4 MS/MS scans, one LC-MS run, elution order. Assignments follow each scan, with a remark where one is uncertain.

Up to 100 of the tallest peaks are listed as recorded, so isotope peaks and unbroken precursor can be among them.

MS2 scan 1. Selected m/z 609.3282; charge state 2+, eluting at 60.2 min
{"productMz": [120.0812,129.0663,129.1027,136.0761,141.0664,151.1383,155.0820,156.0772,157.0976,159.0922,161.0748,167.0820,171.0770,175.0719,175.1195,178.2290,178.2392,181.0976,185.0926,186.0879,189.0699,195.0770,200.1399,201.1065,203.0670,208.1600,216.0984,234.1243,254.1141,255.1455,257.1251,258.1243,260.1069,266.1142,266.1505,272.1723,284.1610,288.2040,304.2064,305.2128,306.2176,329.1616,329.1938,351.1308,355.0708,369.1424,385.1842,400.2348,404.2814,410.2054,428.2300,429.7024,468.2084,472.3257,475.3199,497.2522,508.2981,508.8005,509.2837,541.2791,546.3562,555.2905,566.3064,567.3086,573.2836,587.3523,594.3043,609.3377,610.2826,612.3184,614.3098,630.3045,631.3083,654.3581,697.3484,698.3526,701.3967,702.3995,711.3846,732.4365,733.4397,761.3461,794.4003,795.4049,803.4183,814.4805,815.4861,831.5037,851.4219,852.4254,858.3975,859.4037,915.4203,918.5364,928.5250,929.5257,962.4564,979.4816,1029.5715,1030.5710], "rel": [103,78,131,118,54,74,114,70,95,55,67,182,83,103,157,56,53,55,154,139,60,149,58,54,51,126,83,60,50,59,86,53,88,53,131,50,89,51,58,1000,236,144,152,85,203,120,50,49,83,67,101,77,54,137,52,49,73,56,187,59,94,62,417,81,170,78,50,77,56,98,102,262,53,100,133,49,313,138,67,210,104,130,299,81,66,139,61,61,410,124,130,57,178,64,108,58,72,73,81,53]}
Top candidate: DSPSVWAAVPGK(+4.03) [confident, 99%]
Molecular formula: C55H80[2H]4N14O17
Protein's organism: Homo sapiens
Measured neutral mass: 1216.642 Da
Order not shown by the fragments: D1-S2
Peak assignments: 151.1383 -> y1 | 159.0922 -> Imm-W | 175.0719 -> a2 | 203.0670 -> b2 | 208.1600 -> y2 | 266.1505 -> int(PSV-H2O) | 284.1610 -> int(PSV) | 305.2128 -> y3 | 306.2176 -> y3 M+1 | 329.1616 -> int(WAA) | 369.1424 -> b4-H2O | 404.2814 -> y4 | 428.2300 -> int(VWAA) | 468.2084 -> b5-H2O | 475.3199 -> y5 | 508.2981 -> y10 2+ | 508.8005 -> y10 2+ M+1 | 541.2791 -> int(PSVWA) | 546.3562 -> y6 | 612.3184 -> int(PSVWAA) | 732.4365 -> y7 | 733.4397 -> y7 M+1 | 814.4805 -> y8-NH3 | 815.4861 -> y8-NH3 M+1 | 831.5037 -> y8 | 918.5364 -> y9

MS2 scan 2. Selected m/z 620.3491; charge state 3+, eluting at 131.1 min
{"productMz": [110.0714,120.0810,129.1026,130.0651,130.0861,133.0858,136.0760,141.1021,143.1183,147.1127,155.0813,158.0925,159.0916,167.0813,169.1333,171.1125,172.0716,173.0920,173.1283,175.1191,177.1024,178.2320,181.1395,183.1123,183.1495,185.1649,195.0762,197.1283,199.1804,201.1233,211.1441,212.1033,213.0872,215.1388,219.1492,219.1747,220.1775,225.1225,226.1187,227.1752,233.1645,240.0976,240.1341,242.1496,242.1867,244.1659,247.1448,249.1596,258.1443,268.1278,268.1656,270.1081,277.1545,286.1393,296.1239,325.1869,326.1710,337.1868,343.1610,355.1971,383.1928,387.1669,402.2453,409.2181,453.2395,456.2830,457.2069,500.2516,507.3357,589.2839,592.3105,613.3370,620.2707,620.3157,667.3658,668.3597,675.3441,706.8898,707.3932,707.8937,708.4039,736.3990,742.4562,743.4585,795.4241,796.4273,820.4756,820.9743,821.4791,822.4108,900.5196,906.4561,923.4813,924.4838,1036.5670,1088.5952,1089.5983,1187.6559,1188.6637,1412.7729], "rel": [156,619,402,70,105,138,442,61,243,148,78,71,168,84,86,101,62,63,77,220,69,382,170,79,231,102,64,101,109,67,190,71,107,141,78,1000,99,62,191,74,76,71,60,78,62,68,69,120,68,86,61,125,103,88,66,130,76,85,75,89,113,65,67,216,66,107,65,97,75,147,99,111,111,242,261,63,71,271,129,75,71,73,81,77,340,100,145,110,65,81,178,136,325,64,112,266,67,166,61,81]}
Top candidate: WAELLPLLQQC(+57.02)QVVR(+6.02) [probable, 90%]
Molecular formula: C78[13C]6H137N23O22S
Protein's organism: Homo sapiens
Measured neutral mass: 1858.025 Da
Order not shown by the fragments: W1-E3, P6-L7, Q12-V14
Peak assignments: 159.0916 -> Imm-W | 181.1395 -> y1 | 387.1669 -> b3 | 500.2516 -> b4 | 507.3357 -> y4 | 613.3370 -> b5 | 667.3658 -> y5 | 795.4241 -> y6 | 796.4273 -> y6 M+1 | 906.4561 -> y7-NH3 | 923.4813 -> y7 | 924.4838 -> y7 M+1 | 1036.5670 -> y8

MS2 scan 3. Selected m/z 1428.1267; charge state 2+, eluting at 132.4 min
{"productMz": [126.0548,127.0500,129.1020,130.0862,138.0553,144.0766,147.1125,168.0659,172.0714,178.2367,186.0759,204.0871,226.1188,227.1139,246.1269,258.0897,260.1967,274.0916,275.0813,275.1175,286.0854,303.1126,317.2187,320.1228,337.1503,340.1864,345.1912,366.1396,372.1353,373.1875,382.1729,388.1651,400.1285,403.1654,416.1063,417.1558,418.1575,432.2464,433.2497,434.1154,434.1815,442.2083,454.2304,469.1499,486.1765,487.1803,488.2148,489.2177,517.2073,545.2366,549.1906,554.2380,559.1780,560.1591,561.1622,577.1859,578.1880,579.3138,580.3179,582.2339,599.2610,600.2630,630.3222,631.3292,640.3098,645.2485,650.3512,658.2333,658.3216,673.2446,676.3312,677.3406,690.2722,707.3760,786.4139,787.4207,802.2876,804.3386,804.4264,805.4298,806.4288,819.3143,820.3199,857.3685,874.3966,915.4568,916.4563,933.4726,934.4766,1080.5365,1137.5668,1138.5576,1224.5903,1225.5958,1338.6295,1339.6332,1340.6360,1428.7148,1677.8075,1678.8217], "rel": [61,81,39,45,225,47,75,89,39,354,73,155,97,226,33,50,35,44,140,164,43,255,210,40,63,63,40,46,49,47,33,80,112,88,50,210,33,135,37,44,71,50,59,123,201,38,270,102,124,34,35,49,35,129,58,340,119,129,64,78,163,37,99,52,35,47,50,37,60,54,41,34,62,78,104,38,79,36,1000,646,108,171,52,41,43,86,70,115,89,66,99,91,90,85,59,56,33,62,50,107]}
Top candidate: (+57.02)-NMNC(+57.02)IEMGGNPLENSGFEPGAFDGLK [possible, 55%] / NM(+57.02)NC(+57.02)IEMGGNPLENSGFEPGAFDGLK [unlikely, 15%]
Same sequence; the site is what is uncertain.
Measured neutral mass: 2854.239 Da
Peak assignments (top candidate): 129.1020 -> y1-H2O | 130.0862 -> y1-NH3 | 144.0766 -> a1 | 147.1125 -> y1 | 172.0714 -> b1 | 226.1188 -> int(PGA) | 260.1967 -> y2 | 275.0813 -> int(NC(+57.02)) | 275.1175 -> a2 | 286.0854 -> b2-NH3 | 303.1126 -> b2 | 317.2187 -> y3 | 320.1228 -> int(FDG) | 340.1864 -> int(PLE) | 373.1875 -> int(PGAF) | 388.1651 -> int(NC(+57.02)I) | 400.1285 -> b3-NH3 | 403.1654 -> int(C(+57.02)IE) | 417.1558 -> b3 | 418.1575 -> b3 M+1 | 432.2464 -> y4 | 433.2497 -> y4 M+1 | 454.2304 -> int(NPLE) | 488.2148 -> int(PGAFD) | 489.2177 -> int(PGAFD) M+1 | 517.2073 -> int(NC(+57.02)IE) | 545.2366 -> int(PGAFDG) | 549.1906 -> a4 | 559.1780 -> b4-H2O | 560.1591 -> b4-NH3 | 561.1622 -> b4-NH3 M+1 | 577.1859 -> b4 | 578.1880 -> b4 M+1 | 579.3138 -> y5 | 580.3179 -> y5 M+1 | 650.3512 -> y6 | 673.2446 -> b5-NH3 | 690.2722 -> b5 | 707.3760 -> y7 | 786.4139 -> y8-H2O | 787.4207 -> y8-H2O M+1 | 802.2876 -> b6-NH3 | 804.4264 -> y8 | 805.4298 -> y8 M+1 | 806.4288 -> y8 M+2 | 819.3143 -> b6 | 820.3199 -> b6 M+1 | 915.4568 -> y9-H2O | 916.4563 -> y9-H2O M+1 | 933.4726 -> y9 | 934.4766 -> y9 M+1 | 1080.5365 -> y10 | 1137.5668 -> y11 | 1224.5903 -> y12 | 1225.5958 -> y12 M+1 | 1338.6295 -> y13 | 1339.6332 -> y13 M+1 | 1340.6360 -> y13 M+2 | 1677.8075 -> y16

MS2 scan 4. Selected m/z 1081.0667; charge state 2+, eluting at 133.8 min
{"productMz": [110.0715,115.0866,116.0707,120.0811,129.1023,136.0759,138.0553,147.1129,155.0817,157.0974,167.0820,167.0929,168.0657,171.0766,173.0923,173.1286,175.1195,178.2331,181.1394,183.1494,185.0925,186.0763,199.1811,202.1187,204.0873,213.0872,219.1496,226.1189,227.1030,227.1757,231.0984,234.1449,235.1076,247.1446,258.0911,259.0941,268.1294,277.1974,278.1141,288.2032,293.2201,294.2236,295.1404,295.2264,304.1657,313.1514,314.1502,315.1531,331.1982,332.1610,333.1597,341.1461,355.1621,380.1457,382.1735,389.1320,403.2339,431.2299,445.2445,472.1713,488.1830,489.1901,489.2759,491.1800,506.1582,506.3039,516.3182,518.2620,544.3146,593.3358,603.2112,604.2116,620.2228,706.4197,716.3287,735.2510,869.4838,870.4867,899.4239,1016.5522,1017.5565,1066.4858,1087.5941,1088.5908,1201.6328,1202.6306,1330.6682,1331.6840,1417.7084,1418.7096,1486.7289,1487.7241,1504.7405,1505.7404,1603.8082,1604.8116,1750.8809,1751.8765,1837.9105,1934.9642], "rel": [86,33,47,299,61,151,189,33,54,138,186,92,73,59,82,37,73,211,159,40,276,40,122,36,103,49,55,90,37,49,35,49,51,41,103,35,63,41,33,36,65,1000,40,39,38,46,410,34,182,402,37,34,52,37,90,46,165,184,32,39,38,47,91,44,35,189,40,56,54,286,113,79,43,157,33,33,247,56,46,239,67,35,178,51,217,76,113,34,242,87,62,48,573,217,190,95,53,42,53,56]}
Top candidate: LLPSFVSSENAFYLSPDIR(+6.02) [confident, 99%]
Molecular formula: C94[13C]6H151N23O30
Protein's organism: Homo sapiens
Measured neutral mass: 2160.119 Da
Order not shown by the fragments: P16-D17
Peak assignments: 120.0811 -> Imm-F | 136.0759 -> Imm-Y | 157.0974 -> int(PS-CO) | 167.0820 -> int(PS-H2O) | 181.1394 -> y1 | 185.0925 -> int(PS) | 199.1811 -> a2 | 213.0872 -> int(PD) | 219.1496 -> int(FV-CO) | 227.1757 -> b2 | 235.1076 -> int(SF) | 247.1446 -> int(FV) | 277.1974 -> y2-NH3 | 294.2236 -> y2 | 295.2264 -> y2 M+1 | 314.1502 -> int(PSF-H2O) | 315.1531 -> int(PSF-H2O) M+1 | 332.1610 -> int(PSF) | 431.2299 -> int(PSFV) | 445.2445 -> int(LPSF) | 489.2759 -> y4-NH3 | 506.3039 -> y4 | 518.2620 -> int(PSFVS) | 593.3358 -> y5 | 706.4197 -> y6 | 869.4838 -> y7 | 870.4867 -> y7 M+1 | 1016.5522 -> y8 | 1017.5565 -> y8 M+1 | 1087.5941 -> y9 | 1088.5908 -> y9 M+1 | 1201.6328 -> y10 | 1202.6306 -> y10 M+1 | 1330.6682 -> y11 | 1417.7084 -> y12 | 1418.7096 -> y12 M+1 | 1486.7289 -> y13-H2O | 1487.7241 -> y13-H2O M+1 | 1504.7405 -> y13 | 1505.7404 -> y13 M+1 | 1603.8082 -> y14 | 1604.8116 -> y14 M+1 | 1750.8809 -> y15 | 1751.8765 -> y15 M+1 | 1837.9105 -> y16 | 1934.9642 -> y17

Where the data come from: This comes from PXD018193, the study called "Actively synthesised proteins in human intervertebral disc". Source organism: Homo sapiens. The study examines newly synthesised proteins in human intervertebral disc tissue to compare young (scoliosis surgery) and aged degenerated discs. Nucleus pulposus and annulus fibrosus explants were cultured ex vivo with heavy arginine and lysine so that only newly made proteins carry the label. Sample conditions: material: nucleus pulposus; clinical group: adolescent idiopathic scoliosis (young, non-degenerated); treatment: ex vivo explant culture with heavy arginine and lysine in hypoxia (1% oxygen); time: 7 days; medium: arginine- and lysine-free alpha-MEM with 10% dialysed FBS, Arg6 and Lys4. enzyme=trypsin. Acquisition: HCD on Orbitrap Fusion Lumos.